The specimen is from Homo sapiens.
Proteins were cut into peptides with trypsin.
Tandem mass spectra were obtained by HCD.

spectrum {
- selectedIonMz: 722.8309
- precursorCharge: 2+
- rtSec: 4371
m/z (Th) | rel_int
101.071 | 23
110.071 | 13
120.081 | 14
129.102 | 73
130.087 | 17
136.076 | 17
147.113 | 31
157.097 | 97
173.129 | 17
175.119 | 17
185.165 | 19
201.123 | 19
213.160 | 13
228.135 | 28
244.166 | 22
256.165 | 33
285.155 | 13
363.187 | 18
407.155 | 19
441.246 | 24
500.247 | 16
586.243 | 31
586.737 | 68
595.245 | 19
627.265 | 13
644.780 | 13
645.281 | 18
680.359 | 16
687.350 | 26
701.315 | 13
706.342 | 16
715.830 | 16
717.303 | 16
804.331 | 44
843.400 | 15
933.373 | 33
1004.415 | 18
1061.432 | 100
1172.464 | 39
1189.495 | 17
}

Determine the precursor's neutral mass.
Subtract 1.00728 from the m/z and multiply the result by 2: 1443.647 Da.

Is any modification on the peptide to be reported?
Yes, this peptide has carbamylation on the N-terminus and carbamidomethylation on C9.

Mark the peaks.
147.113,y(1) +K
363.187,y(3) +SE
500.247,y(4) +H
717.303,y(6) +GC(cam)
804.331,y(7) +S
933.373,y(8) +E
1004.415,y(9) +A
1061.432,y(10) +G
1189.495,y(11) +Q
595.245,y(11)++
644.780,y(12)++ +V
157.097,b(1) +(carb)-L
256.165,b(2) +V
441.246,b(4) +QG
130.087,y(1)-NH3
1172.464,y(11)-NH3
586.243,y(11)-H2O++
586.737,y(11)-NH3++
129.102,a(1)
228.135,VQ internal
285.155,VQG internal
101.071,imm(Q)
110.071,imm(H)
645.281,y(12)++ 13C

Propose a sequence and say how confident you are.
(carb)-LVQGAESGC(cam)HSEK
Probability: 99%